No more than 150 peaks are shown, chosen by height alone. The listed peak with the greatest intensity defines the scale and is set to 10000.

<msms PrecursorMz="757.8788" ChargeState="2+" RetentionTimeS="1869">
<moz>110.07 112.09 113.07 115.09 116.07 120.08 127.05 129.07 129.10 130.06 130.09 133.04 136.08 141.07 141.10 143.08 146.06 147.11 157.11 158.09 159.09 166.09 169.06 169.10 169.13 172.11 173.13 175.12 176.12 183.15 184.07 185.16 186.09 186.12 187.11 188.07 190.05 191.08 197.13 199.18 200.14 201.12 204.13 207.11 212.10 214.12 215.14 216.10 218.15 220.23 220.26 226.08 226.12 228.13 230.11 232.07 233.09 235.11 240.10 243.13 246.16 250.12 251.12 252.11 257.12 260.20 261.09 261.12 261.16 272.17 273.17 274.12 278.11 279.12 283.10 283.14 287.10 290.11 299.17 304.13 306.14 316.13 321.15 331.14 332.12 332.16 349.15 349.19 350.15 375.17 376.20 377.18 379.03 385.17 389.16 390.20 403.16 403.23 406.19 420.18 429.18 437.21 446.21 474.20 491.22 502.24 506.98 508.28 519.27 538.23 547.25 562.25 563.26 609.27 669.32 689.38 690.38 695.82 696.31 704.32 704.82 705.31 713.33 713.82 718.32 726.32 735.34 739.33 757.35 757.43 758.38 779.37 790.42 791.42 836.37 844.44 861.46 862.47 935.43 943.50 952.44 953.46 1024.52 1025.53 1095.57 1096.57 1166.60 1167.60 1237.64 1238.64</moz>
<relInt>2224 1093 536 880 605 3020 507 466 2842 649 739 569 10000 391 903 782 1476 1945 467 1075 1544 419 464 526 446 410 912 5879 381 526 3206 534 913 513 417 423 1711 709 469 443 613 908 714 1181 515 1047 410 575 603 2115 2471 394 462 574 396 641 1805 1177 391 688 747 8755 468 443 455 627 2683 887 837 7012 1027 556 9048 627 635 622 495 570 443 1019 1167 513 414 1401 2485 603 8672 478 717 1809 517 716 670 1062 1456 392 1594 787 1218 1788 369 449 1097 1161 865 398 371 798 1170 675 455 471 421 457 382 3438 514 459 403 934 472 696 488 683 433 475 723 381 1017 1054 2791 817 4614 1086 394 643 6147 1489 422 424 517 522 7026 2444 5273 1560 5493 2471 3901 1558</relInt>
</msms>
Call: NYAAAYATGLLC[+57.0215]AR (confident)
Chemical formula: C66H103N19O20S | Theoretical neutral mass: 1513.7347 Da | Error: +5.5 ppm | Backbone bonds with an ion: 11 of 13 | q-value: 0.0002 | Order not fixed by the main ion series: N1-Y2, G9-L10
What each peak is: {"175.12": "y(1) +R", "246.16": "y(2) +A", "406.19": "y(3) +C[+57.0215]", "519.27": "y(4) +L", "689.38": "y(6) +GL", "790.42": "y(7) +T", "861.46": "y(8) +A", "1024.52": "y(9) +Y", "1095.57": "y(10) +A", "1166.60": "y(11) +A", "1237.64": "y(12) +A", "278.11": "b(2) +NY", "349.15": "b(3) +A", "491.22": "b(5) +AA", "157.11": "y(1)-H2O", "158.09": "y(1)-NH3", "389.16": "y(3)-NH3", "502.24": "y(4)-NH3", "844.44": "y(8)-NH3", "261.09": "b(2)-NH3", "331.14": "b(3)-H2O", "332.12": "b(3)-NH3", "403.16": "b(4)-NH3", "474.20": "b(5)-NH3", "250.12": "a(2)", "321.15": "a(3)", "115.09": "AA-CO internal", "143.08": "AA internal", "207.11": "YA-CO internal", "212.10": "ATG-H2O internal", "214.12": "AAA internal", "230.11": "ATG internal", "232.07": "C[+57.0215]A internal", "235.11": "YA internal", "274.12": "LC[+57.0215] internal", "306.14": "YAA internal", "377.18": "YAAA internal", "112.09": "imm R-NH3", "133.04": "imm C(cam)", "136.08": "imm Y", "176.12": "y(1) iso1", "251.12": "a(2) iso1", "279.12": "b(2) iso1", "350.15": "b(3) iso1", "690.38": "y(6) iso1", "791.42": "y(7) iso1", "862.47": "y(8) iso1", "1025.53": "y(9) iso1", "1096.57": "y(10) iso1", "1167.60": "y(11) iso1", "1238.64": "y(12) iso1"}

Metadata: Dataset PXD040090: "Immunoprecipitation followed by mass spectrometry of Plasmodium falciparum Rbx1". Sample species: Plasmodium falciparum 3D7. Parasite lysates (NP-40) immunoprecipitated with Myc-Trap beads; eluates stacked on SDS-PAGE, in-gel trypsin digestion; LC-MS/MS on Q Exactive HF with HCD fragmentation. The sample was digested using trypsin. Fragmentation: HCD; instrument: Q Exactive HF.